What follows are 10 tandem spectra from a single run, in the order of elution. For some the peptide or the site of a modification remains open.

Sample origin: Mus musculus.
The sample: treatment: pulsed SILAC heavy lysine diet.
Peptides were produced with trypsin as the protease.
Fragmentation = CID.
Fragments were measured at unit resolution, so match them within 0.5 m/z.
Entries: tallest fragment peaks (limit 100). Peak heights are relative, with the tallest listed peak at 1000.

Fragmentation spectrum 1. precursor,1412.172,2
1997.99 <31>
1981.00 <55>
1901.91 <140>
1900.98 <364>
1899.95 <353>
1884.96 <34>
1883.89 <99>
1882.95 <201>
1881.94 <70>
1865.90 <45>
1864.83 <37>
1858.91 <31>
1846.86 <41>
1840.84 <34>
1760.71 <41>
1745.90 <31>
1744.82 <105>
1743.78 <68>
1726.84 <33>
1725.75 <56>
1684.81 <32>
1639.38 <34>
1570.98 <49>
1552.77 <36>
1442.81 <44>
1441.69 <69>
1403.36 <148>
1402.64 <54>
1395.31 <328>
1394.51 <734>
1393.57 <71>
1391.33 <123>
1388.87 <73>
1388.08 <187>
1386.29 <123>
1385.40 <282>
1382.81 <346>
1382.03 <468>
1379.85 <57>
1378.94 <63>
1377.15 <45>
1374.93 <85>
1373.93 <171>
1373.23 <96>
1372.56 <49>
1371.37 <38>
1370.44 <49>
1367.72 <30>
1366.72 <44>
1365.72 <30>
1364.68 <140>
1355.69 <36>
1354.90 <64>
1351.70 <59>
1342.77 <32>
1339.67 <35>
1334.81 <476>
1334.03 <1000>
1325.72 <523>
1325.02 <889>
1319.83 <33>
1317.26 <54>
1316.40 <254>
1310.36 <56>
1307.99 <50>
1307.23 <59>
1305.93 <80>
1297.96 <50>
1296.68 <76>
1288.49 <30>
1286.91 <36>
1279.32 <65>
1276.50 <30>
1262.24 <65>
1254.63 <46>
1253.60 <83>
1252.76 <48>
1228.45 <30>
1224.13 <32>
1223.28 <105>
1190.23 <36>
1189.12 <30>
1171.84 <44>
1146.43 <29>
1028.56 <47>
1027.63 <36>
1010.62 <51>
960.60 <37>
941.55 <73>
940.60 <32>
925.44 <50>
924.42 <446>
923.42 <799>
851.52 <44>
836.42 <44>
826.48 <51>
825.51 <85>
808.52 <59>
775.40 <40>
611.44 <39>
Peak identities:
- 1325.02: b(27)++
- 923.42: b(9)
- 924.42: b(9) isotope
- 1900.98: y(19) isotope
- 1899.95: y(19)
- 1882.95: y(19)-NH3
- 1364.68: b(13)-NH3
- 1883.89: y(19)-NH3 isotope
- 1253.60: b(12)
- 1881.94: y(19)-H2O
- 1441.69: y(15)
- 808.52: b(8)
- 1725.75: y(17)
- 1010.62: b(10)
- 1254.63: b(12) isotope
- 1442.81: y(15) isotope
- 775.40: y(8)
- 1552.77: y(16)-NH3
- 1726.84: y(17) isotope
- 1997.99: y(20)-NH3
- 1365.72: b(13)-NH3 isotope
ID: GRPQGPSQDSSRQPQAGQGQPSQSGSGR as its M+1 isotope, probability 50%; GRPQGPSQDSSRQ[+0.9840]PQAGQGQPSQSGSGR, probability 5%

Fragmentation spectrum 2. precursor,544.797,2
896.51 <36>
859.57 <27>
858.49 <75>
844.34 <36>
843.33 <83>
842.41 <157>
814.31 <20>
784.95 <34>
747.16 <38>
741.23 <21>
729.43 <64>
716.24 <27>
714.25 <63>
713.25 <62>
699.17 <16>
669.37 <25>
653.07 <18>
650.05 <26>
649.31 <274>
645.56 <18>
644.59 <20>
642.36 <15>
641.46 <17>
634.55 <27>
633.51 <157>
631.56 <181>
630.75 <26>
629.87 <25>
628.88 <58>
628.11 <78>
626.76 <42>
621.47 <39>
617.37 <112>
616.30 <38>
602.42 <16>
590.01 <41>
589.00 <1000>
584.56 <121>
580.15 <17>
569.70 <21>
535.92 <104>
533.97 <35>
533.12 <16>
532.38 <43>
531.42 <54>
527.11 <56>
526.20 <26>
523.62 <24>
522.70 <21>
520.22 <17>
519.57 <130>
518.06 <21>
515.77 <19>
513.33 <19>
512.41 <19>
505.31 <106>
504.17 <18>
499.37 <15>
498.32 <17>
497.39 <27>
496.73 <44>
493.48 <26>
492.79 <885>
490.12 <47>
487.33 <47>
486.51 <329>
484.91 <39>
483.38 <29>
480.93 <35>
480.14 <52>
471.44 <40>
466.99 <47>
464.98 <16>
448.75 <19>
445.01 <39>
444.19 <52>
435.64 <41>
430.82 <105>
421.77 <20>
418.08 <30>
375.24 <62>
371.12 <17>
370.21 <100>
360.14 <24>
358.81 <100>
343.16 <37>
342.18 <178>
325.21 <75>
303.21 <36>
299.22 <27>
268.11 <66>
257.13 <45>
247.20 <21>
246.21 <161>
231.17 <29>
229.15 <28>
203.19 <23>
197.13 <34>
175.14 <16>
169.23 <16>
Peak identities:
- 342.18: b(3)-H2O
- 535.92: p-H2O++
- 858.49: y(7)
- 729.43: y(6)
- 713.25: b(6)-H2O
- 616.30: y(5)
- 231.17: b(2)
- 859.57: y(7) isotope
- 360.14: b(3)
- 203.19: a(2)
ID: TEELEEAK[+6.0201]K[+6.0201], probability 20%; VFLSHSDRK, probability 20%

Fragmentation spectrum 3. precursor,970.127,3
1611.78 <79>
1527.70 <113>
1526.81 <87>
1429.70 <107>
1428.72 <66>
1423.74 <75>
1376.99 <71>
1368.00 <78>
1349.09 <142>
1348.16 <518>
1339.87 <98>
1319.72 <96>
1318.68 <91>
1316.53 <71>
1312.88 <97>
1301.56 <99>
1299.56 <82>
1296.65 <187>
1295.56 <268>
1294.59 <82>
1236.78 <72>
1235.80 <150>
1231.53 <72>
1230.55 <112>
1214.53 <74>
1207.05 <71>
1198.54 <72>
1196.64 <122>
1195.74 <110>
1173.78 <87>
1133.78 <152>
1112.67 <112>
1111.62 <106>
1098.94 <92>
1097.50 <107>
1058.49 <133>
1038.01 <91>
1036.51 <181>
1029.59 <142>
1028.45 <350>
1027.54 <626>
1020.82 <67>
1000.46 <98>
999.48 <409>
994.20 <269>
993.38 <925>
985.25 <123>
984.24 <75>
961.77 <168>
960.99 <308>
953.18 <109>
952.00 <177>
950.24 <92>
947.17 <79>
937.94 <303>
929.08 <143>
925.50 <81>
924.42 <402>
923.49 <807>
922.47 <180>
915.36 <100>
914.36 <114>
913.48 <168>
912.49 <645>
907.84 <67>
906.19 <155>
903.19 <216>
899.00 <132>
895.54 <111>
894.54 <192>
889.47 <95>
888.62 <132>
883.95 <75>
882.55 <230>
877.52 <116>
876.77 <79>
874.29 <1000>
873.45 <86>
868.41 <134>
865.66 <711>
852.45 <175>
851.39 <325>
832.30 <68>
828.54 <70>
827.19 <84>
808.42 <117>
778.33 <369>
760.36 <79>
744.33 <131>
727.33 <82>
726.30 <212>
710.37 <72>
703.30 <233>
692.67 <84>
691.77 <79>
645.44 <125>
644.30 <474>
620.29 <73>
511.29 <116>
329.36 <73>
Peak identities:
- 993.38: y(19)++
- 923.49: b(9)
- 912.49: b(27)+++
- 1348.16: y(26)++
- 644.30: b(19)+++
- 924.42: b(9) isotope
- 851.39: y(8)
- 1036.51: y(10)
- 852.45: y(8) isotope
- 1235.80: y(24)++
- 868.41: b(17)++
- 808.42: b(8)
- 1112.67: b(22)-H2O++
- 1230.55: y(12)
- 1429.70: y(14)
- 1097.50: b(11)
- 1301.56: y(13)
- 950.24: y(18)++
- 1526.81: y(15)
- 1173.78: y(11)
- 1299.56: y(25)++
- 691.77: b(13)++
- 1368.00: b(27)++
- 1231.53: y(12) isotope
- 1207.05: y(23)++
- 828.54: y(16)++
ID: GRPQGPSQDSSRQ[+0.9840]PQAGHGQPSQSGYGR, probability 70%; GRPQGPSQDSSRQPQ[+0.9840]AGHGQPSQSGYGR, probability 15%
Protein: Filaggrin-2 (Flg2, Q2VIS4); Position in protein: 1010-1037

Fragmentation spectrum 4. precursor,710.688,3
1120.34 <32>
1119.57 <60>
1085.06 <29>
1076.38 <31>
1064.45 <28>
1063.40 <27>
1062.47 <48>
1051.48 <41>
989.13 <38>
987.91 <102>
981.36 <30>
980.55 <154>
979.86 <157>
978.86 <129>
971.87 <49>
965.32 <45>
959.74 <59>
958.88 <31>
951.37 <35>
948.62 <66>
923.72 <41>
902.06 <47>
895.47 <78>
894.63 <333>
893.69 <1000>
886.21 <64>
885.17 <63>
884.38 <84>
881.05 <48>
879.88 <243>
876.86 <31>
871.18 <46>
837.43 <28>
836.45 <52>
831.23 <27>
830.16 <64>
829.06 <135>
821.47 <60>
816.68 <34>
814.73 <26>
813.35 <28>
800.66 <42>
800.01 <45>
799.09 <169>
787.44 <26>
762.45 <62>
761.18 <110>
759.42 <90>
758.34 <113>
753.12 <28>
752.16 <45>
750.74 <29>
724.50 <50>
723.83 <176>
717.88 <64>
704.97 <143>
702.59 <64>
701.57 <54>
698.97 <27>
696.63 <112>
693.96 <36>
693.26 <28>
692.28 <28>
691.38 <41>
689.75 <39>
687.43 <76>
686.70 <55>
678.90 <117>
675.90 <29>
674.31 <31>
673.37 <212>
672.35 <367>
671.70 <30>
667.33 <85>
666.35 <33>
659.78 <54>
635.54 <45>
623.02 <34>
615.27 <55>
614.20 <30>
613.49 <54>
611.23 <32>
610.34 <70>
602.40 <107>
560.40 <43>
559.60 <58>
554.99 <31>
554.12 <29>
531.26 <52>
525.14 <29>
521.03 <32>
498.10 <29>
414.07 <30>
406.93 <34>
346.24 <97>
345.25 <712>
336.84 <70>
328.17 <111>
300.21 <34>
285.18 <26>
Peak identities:
- 893.69: b(20)++
- 345.25: y(3)
- 980.55: y(21)++
- 704.97: p-H2O+++
- 829.06: b(19)++
- 978.86: b(22)++
- 758.34: y(8)
- 328.17: y(3)-NH3
- 602.40: y(6)
- 1119.57: b(13)
- 701.57: y(7)
- 531.26: y(5)
- 1062.47: b(12)
- 1063.40: b(12) isotope
ID: GP[+15.9949]P[+15.9949]GERGGPGPAGPRGVAGEP[+15.9949]GR, probability 45%; GP[+15.9949]PGERGGP[+15.9949]GPAGPRGVAGEP[+15.9949]GR, probability 15%; GPP[+15.9949]GERGGP[+15.9949]GPAGPRGVAGEP[+15.9949]GR, probability 15%

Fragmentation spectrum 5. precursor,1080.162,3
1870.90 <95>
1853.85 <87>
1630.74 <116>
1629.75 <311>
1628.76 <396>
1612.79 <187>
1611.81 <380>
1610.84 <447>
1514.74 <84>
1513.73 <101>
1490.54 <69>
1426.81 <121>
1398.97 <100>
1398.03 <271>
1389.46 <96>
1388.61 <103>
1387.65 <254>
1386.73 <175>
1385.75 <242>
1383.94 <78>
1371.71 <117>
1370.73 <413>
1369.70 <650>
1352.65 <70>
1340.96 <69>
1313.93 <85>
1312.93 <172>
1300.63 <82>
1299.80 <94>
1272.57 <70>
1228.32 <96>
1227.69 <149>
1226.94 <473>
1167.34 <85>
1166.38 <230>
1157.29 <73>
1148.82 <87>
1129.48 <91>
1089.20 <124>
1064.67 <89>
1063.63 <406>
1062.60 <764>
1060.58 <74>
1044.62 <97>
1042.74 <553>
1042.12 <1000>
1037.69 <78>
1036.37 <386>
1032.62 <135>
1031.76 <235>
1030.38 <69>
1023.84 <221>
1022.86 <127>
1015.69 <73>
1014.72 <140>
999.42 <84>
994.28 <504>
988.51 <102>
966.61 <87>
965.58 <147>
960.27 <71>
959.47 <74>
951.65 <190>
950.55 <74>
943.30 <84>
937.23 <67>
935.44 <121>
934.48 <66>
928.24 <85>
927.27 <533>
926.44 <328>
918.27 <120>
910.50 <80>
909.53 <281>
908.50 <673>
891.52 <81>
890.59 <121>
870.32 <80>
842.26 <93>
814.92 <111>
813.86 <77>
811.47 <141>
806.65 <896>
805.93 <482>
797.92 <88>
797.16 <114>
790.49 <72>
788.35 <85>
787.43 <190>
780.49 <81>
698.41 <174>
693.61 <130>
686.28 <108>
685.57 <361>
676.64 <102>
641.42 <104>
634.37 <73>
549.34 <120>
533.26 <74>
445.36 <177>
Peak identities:
- 1042.12: y(35)+++
- 1062.60: y(12)
- 908.50: y(10)
- 1369.70: y(15)
- 994.28: y(33)+++
- 805.93: y(18)++
- 1226.94: y(27)++
- 1610.84: y(18)
- 1370.73: y(15) isotope
- 1063.63: y(12) isotope
- 1628.76: b(18)
- 1611.81: y(18) isotope
- 685.57: y(15)++
- 1629.75: b(18) isotope
- 909.53: y(10) isotope
- 1387.65: b(15)
- 1031.76: b(35)+++
- 1166.38: b(26)++
- 787.43: b(9)
- 445.36: y(5)
- 698.41: y(8)
- 1312.93: y(29)++
- 965.58: y(11)
- 811.47: y(9)
- 1022.86: y(34)+++
- 1089.20: b(24)++
- 935.44: b(21)++
- 814.92: b(18)++
- 641.42: y(7)
- 1388.61: b(15) isotope
- 1044.62: y(12)-H2O
- 1299.80: b(29)++
- 1129.48: b(12)
- 966.61: y(11) isotope
- 1148.82: y(26)++
- 788.35: b(9) isotope
- 1272.57: a(14)
- 1352.65: y(15)-NH3
- 1490.54: y(33)++
- 937.23: y(31)+++
ID: DGSP[+15.9949]GGKGDRGENGSP[+15.9949]GAP[+15.9949]GAP[+15.9949]GHPGPP[+15.9949]GPVGPSGK, probability 30%

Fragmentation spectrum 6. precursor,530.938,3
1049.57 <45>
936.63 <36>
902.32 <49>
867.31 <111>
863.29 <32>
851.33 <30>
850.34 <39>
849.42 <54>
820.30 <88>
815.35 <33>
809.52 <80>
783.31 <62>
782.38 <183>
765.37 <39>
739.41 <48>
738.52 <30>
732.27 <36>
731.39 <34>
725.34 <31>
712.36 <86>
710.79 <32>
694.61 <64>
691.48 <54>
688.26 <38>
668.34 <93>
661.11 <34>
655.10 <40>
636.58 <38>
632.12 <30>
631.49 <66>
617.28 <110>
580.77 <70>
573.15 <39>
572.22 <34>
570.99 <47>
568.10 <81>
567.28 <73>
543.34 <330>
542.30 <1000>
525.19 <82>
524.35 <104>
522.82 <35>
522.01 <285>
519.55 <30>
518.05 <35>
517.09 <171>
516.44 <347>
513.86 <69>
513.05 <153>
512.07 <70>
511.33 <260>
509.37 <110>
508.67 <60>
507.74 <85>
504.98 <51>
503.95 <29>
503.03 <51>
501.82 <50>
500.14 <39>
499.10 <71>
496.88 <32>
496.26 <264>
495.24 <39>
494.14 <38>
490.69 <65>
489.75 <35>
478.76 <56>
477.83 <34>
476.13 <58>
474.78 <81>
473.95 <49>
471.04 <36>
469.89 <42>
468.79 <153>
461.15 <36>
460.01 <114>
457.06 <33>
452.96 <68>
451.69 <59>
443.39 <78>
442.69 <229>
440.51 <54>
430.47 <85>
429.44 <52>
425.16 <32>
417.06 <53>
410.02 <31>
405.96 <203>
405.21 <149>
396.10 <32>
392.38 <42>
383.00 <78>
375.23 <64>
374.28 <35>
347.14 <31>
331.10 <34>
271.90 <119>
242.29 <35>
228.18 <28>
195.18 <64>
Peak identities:
- 542.30: y(6)
- 516.44: b(12)-H2O++
- 543.34: y(6) isotope
- 496.26: b(5)-H2O
- 782.38: b(9)
- 468.79: b(11)++
- 405.21: y(9)++
- 271.90: y(6)++
- 460.01: b(11)-H2O++
- 524.35: y(6)-H2O
- 668.34: b(7)
- 712.36: y(8)
- 568.10: y(14)++
- 809.52: y(9)
- 783.31: b(9) isotope
- 1049.57: b(12)
- 725.34: b(8)
ID: NGERGGPGGPGLP[+15.9949]GPAGK, probability 70%

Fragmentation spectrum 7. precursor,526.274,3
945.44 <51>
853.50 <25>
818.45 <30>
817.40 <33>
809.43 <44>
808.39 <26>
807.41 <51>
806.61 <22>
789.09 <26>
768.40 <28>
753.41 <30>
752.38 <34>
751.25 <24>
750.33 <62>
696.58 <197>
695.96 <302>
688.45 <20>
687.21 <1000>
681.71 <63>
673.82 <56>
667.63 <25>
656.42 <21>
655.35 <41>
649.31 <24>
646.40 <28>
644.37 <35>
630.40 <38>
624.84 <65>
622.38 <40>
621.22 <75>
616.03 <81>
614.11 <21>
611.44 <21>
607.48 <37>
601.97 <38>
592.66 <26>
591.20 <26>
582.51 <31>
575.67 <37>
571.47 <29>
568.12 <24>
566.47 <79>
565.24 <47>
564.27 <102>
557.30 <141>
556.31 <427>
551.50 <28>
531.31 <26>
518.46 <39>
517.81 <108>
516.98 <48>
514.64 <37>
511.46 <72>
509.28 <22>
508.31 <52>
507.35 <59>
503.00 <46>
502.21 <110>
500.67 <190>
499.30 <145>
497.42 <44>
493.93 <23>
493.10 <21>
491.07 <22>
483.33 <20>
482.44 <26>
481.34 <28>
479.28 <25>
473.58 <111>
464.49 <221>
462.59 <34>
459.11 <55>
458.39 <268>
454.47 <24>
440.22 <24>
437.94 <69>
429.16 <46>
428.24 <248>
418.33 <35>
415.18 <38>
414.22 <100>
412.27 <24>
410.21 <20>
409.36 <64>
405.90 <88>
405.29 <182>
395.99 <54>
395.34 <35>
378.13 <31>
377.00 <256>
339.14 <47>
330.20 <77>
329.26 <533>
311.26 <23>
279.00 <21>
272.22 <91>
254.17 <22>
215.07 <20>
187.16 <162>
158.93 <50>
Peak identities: -
ID: unknown

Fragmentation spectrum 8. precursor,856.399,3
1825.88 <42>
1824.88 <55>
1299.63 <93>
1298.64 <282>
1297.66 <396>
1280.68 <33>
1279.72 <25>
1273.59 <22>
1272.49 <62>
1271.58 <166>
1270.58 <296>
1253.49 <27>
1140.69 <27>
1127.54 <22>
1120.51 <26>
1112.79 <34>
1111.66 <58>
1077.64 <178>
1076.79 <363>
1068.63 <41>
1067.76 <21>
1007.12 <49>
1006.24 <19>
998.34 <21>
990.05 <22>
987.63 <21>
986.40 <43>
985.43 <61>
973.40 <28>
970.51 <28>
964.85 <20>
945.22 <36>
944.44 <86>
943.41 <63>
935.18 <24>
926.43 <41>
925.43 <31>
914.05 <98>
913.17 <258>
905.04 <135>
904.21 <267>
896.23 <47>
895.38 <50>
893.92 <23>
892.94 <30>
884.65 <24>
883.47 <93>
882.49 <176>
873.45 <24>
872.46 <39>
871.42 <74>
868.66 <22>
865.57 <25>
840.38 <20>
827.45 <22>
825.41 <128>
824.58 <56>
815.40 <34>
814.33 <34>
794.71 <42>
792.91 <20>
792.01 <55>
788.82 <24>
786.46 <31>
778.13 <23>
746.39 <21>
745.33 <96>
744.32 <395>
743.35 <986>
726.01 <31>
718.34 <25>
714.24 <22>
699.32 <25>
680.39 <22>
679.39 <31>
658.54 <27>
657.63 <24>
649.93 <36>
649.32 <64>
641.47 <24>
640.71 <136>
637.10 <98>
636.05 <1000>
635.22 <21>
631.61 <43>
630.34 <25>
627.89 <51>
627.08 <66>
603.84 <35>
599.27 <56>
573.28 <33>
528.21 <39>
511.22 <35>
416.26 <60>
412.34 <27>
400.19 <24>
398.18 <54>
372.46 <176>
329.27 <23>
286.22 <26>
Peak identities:
- 636.05: y(13)++
- 743.35: y(7)
- 1297.66: b(14)
- 744.32: y(7) isotope
- 1076.79: y(22)++
- 1270.58: y(13)
- 1298.64: b(14) isotope
- 904.21: b(20)-H2O++
- 913.17: b(20)++
- 372.46: y(7)++
- 1271.58: y(13) isotope
- 640.71: b(14)-H2O++ or b(14)-NH3++
- 871.42: y(9)
- 649.32: b(14)++
- 985.43: y(10)
- 416.26: b(5)
- 1824.88: b(20)
- 792.01: b(17)++
- 398.18: b(5)-H2O
- 986.40: y(10) isotope
- 1825.88: b(20) isotope
- 872.46: y(9) isotope
- 511.22: b(6)-H2O
- 814.33: y(8)
- 573.28: y(5)
- 630.34: y(6)
- 699.32: b(8)
- 935.18: y(19)++
- 329.27: y(3)
- 827.45: b(9)
- 1127.54: b(12)
ID: GETGAP[+15.9949]GLKGENGLP[+15.9949]GDNGAP[+15.9949]GPM[+15.9949]GPR, probability 45%; GETGAP[+15.9949]GLKGENGLP[+15.9949]GDNGAP[+15.9949]GP[+15.9949]MGPR, probability 20%; GETGAP[+15.9949]GLKGENGLP[+15.9949]GDNGAP[+15.9949]GPMGP[+15.9949]R, probability 5%

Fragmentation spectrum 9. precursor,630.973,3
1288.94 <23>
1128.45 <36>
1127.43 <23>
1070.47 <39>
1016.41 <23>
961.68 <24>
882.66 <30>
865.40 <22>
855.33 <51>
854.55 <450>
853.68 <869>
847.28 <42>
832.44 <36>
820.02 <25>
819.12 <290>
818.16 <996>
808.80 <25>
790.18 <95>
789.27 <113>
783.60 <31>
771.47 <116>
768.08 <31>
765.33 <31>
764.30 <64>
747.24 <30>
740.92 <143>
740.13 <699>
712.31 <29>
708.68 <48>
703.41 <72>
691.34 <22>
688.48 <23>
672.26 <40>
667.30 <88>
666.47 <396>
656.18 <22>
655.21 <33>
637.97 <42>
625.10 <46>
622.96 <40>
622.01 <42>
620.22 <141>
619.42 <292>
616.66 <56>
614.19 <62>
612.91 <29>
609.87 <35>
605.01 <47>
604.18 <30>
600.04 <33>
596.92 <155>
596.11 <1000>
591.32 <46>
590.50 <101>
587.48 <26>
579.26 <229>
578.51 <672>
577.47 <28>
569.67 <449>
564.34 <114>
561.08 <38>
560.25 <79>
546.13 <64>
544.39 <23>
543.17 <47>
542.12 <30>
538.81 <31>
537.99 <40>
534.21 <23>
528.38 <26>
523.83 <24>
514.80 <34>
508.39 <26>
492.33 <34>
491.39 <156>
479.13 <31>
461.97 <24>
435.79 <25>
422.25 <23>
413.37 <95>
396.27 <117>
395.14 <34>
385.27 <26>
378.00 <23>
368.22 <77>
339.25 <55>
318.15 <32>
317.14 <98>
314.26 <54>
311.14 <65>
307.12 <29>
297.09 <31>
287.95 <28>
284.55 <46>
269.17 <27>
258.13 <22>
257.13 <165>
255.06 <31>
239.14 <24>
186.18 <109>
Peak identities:
- 818.16: y(17)++
- 853.68: y(18)++
- 740.13: y(15)++
- 569.67: y(18)+++
- 666.47: y(14)++
- 257.13: b(3)
- 396.27: b(5)-NH3
- 564.34: y(12)++
- 789.27: y(16)++
- 186.18: b(2) or y(2)-H2O
- 317.14: y(3)
- 413.37: b(5)
- 560.25: b(6)
- 764.30: b(8)
- 314.26: b(4)
- 637.97: y(13)++
- 561.08: b(6) isotope
- 765.33: b(8) isotope
- 239.14: b(3)-H2O
ID: GQAGVM[+15.9949]GFP[+15.9949]GPKGTAGEP[+15.9949]GK, probability 70%; GQAGVM[+15.9949]GFP[+15.9949]GP[+15.9949]KGTAGEPGK, probability 5%

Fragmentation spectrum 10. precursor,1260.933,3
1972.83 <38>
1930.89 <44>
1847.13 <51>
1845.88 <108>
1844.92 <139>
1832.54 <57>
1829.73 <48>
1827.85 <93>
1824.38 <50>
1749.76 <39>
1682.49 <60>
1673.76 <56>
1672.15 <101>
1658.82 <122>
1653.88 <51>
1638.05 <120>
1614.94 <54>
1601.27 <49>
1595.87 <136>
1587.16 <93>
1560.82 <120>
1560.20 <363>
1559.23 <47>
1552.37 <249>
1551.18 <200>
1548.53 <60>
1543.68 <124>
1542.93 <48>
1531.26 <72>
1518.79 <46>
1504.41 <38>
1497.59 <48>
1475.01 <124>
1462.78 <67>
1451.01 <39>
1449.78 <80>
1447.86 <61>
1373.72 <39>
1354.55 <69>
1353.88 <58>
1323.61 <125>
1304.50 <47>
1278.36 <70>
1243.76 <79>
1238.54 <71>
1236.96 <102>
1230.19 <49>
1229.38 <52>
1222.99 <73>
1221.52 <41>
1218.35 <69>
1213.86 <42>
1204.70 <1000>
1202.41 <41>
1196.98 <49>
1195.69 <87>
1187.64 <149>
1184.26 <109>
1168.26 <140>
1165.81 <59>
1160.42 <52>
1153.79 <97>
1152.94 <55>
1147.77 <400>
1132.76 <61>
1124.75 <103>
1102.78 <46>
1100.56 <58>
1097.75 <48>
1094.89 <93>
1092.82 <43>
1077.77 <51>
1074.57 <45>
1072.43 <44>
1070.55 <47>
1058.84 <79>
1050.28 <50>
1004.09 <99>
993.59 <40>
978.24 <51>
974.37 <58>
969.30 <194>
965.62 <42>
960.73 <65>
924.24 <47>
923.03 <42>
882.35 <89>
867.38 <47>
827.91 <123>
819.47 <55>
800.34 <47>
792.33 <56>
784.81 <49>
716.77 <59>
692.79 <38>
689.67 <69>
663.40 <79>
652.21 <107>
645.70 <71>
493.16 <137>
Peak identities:
- 1672.15: y(29)++
- 1587.16: y(27)++
- 1827.85: y(15)
- 1238.54: b(12)
- 1165.81: b(22)++
- 1074.57: y(9)-H2O
ID: DHGGALGPEEFKAC[+57.0215]LISLGYDVENDRQGDAEFNR as its M+1 isotope, probability 25%